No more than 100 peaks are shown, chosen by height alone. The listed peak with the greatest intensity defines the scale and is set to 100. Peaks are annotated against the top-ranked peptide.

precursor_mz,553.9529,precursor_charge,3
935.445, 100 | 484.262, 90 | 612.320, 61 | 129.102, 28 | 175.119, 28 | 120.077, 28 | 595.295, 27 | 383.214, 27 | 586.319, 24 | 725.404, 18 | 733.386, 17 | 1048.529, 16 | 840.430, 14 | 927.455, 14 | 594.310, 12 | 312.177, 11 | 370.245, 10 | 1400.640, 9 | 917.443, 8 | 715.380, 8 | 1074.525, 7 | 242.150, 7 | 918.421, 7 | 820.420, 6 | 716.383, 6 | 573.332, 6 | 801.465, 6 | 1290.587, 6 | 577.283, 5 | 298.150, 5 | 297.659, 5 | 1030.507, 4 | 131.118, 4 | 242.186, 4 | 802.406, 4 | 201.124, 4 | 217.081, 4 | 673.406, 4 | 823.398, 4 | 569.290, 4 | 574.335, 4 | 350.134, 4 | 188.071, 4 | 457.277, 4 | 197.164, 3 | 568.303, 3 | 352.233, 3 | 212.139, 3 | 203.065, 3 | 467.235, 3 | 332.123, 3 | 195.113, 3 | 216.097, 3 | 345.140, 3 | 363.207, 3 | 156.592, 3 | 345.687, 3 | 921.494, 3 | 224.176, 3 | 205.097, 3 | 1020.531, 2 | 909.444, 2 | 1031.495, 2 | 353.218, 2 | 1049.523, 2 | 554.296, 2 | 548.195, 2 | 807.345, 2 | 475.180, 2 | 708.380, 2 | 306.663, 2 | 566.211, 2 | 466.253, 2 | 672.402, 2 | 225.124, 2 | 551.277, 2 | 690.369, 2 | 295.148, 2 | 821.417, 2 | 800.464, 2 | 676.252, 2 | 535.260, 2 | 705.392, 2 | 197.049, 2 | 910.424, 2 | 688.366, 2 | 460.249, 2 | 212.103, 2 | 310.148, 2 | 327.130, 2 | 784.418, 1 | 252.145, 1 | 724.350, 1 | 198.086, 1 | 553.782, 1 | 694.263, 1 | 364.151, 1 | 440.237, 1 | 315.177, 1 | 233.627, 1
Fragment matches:
| m/z | ion |
|---|---|
| 175.119 | y1 |
| 312.177 | y2 |
| 156.592 | y2(2+) |
| 383.214 | y3 |
| 484.262 | y4 |
| 612.320 | y5 |
| 306.663 | y5(2+) |
| 725.404 | y6 |
| 363.207 | y6(2+) |
| 840.430 | y7 |
| 927.455 | y8 |
| 1074.525 | y9 |
| 242.186 | b2 |
| 370.245 | b3 |
| 457.277 | b4 |
| 586.319 | b5 |
| 733.386 | b6 |
| 820.420 | b7 |
| 935.445 | b8 |
| 1048.529 | b9 |
| 295.148 | y2-17 |
| 466.253 | y4-18 |
| 467.235 | y4-17 |
| 233.627 | y4-18(2+) |
| 594.310 | y5-18 |
| 595.295 | y5-17 |
| 297.659 | y5-18(2+) |
| 298.150 | y5-17(2+) |
| 708.380 | y6-17 |
| 823.398 | y7-17 |
| 909.444 | y8-18 |
| 224.176 | b2-18 |
| 352.233 | b3-18 |
| 353.218 | b3-17 |
| 568.303 | b5-18 |
| 569.290 | b5-17 |
| 715.380 | b6-18 |
| 802.406 | b7-18 |
| 917.443 | b8-18 |
| 918.421 | b8-17 |
| 1031.495 | b9-17 |
| 705.392 | a6 |
| 1020.531 | a9 |
| 198.086 | internal-QS-18 |
| 203.065 | internal-SD |
| 216.097 | internal-QS |
| 217.081 | internal-SE |
| 242.150 | internal-LQ |
| 310.148 | internal-TAH |
| 327.130 | internal-QSE-18 |
| 332.123 | internal-FSD-18 |
| 345.140 | internal-QSE |
| 350.134 | internal-FSD |
| 364.151 | internal-SEF |
| 716.383 | b6-18 13C |
| 821.417 | b7 13C |
Matches:
* KLQSEFSDLQTAHR, near certain, 99%
Molecular formula: C71H114N22O24
Mass error: -0.5 ppm
Matched intensity: 78%
Cleavages seen: 12 of 13
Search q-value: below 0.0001
Stretches of unproven order: K1-L2
Another precursor seems to contribute: TGM(ox)QVIVADR (2+), giving y4 460.249, y5 573.332, y6 672.402, y7 800.464

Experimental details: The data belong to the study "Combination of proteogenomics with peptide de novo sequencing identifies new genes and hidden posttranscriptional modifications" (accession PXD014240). The sample was taken from Sordaria macrospora. Recorded for this sample: strain: R19027 (wild type); genotype: wild type; genome: PRJNA391581; material: mycelium; time: 7 days; medium: BMM liquid medium; method: trypsin digestion, pH 8. Peptides were generated by digestion with trypsin.